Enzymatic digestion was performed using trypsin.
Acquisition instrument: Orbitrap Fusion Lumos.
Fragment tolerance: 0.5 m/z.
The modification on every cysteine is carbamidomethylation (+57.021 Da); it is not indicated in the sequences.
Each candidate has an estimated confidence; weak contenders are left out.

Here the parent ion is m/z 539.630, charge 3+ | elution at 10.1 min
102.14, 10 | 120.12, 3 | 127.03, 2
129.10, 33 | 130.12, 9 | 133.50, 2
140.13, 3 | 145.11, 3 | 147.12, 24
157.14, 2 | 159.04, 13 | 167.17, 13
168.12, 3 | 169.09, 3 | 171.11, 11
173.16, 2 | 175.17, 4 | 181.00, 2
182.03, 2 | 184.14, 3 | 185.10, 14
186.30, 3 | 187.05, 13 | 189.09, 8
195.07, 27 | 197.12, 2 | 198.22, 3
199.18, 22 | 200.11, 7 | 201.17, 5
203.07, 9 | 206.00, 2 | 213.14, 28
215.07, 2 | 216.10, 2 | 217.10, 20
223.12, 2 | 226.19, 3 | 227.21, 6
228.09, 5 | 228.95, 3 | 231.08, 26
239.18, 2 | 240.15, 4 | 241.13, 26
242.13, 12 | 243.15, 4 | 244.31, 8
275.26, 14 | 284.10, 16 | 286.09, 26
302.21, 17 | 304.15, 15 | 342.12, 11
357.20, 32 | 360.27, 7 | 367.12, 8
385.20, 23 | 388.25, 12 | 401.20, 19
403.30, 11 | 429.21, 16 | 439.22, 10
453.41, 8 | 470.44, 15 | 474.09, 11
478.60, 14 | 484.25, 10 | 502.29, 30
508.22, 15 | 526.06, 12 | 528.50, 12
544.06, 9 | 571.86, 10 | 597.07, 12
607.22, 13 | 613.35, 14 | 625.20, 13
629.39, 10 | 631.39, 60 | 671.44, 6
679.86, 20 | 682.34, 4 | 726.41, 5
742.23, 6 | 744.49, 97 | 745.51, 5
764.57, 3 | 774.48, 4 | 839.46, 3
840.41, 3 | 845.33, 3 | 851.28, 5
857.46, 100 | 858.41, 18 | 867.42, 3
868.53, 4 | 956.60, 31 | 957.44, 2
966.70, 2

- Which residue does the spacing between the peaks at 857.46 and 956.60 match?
  The residue mass of valine (V) is 99.07, which matches the gap of 99.14.

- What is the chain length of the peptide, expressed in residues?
  It has 14 residues.

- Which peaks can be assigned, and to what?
  m/z 147.12: y1 +K
m/z 275.26: y2 +K
m/z 388.25: y3 +L
m/z 502.29: y4 +N
m/z 631.39: y5 +E
m/z 744.49: y6 +I
m/z 857.46: y7 +L
m/z 429.21: y7++
m/z 956.60: y8 +V
m/z 528.50: y9++ +V
m/z 571.86: y10++ +S
m/z 629.39: y11++ +D
m/z 679.86: y12++ +T
m/z 360.27: b3 +EET
m/z 129.10: y1-H2O
m/z 613.35: y5-H2O
m/z 726.41: y6-H2O
m/z 241.13: b2-H2O
m/z 342.12: b3-H2O
m/z 102.14: a1
m/z 231.08: a2
m/z 745.51: y6 isotope
m/z 858.41: y7 isotope
m/z 957.44: y8 isotope

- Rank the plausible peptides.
  #1 EETDSVVLIENLKK	99%

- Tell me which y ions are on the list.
  y1, y2, y3, y4, y5, y6, y7, y8, y9, y10, y11 and y12.